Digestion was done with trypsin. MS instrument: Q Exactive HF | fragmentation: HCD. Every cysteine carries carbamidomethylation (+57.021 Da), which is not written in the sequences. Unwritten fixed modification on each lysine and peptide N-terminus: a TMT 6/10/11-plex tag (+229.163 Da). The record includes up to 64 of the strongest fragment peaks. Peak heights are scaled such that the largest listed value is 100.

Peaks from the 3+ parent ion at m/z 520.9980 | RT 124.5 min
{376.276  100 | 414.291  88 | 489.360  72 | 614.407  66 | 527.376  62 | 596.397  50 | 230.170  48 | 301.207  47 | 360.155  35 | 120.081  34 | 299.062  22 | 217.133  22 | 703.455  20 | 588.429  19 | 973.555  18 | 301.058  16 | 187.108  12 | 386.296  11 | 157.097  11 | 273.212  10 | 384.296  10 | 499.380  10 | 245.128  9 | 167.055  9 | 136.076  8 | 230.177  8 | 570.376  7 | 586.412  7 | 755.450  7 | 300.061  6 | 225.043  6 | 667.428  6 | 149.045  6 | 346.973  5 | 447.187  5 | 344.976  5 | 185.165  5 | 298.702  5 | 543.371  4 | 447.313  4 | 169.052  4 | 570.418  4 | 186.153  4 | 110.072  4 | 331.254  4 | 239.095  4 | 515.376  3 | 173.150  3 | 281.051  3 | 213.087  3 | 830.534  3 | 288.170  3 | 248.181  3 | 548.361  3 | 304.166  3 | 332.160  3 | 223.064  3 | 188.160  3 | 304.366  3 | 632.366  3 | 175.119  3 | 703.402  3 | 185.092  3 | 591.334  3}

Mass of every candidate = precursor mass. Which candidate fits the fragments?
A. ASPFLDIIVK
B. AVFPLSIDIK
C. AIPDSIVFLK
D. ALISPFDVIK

D.

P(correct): 99%
Fragment ions: imm(F) = 120.081, internal SP-CO = 157.097, internal SP = 185.092, internal PF-CO = 217.133, tag ion = 230.170, internal PF = 245.128, a_1 = 273.212, b_1 = 301.207, internal SPF = 332.160, internal PFD = 360.155, y_1 = 376.276, a_2 = 386.296, b_2 = 414.291, internal SPFD = 447.187, y_2 = 489.360, a_3 = 499.380, b_3 = 527.376, y_3-H2O = 570.418, a_4 = 586.412, y_3 = 588.429, b_4-H2O = 596.397, b_4 = 614.407, y_4 = 703.455, b_7 = 973.555